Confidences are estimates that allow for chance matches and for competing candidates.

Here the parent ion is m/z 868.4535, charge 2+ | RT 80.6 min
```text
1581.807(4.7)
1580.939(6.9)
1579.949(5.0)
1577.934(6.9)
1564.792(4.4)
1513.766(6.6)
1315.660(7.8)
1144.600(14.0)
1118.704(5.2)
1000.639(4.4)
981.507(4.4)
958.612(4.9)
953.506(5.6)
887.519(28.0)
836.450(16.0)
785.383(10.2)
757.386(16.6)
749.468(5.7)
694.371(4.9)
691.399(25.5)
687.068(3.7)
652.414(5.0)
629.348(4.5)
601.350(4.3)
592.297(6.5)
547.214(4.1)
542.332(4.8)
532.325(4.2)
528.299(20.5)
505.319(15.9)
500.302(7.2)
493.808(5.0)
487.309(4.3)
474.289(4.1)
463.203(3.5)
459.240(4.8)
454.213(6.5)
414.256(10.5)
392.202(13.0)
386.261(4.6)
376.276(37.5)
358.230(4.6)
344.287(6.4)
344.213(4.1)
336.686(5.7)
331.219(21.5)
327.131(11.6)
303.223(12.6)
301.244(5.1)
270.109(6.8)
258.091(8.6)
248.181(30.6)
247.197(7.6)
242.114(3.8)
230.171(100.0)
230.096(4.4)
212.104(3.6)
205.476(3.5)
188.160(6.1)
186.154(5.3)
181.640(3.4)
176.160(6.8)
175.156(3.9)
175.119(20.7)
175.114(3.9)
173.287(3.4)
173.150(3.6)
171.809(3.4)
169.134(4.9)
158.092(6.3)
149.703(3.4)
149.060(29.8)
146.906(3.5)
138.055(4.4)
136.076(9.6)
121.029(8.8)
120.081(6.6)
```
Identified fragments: 230.171 whole tag | 303.223 a1 | 331.219 b1 | 376.276 y1 | 414.256 b2-CH4SO | 454.213 int PC(cam)PV | 487.309 y2-H2O | 505.319 y2 | 528.299 b3-CH4SO | 592.297 b3 | 691.399 y3 | 785.383 b5-CH4SO | 836.450 prec-CH4SO^2 | 887.519 y5 | 981.507 b7-CH4SO | 1144.600 y7
ID: (tmt)-TM(ox)NPC(cam)PVWEK(tmt) - 0.99
Mods: a TMT 6/10/11-plex tag on the N-terminus, oxidation on M2, carbamidomethylation on C5 and a TMT 6/10/11-plex tag on K10; Formula: C71[13C]8H124N16[15N]2O21S2; Theoretical neutral mass: 1734.8839 Da; Bonds covered: 6 of 9; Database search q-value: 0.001; Neutral mass: 1734.892 Da; Residues the ladder does not order: M2-N3, P4-C5, P6-V7

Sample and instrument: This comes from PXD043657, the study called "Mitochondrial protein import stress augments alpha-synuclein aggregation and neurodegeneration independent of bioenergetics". Material from Mus musculus was analysed. The sample: material: spinal cord, Triton X-100 insoluble fraction; extract: 0.5% Triton X-100 insoluble fraction. The peptides result from digestion with trypsin. These spectra were measured on Orbitrap Fusion Lumos.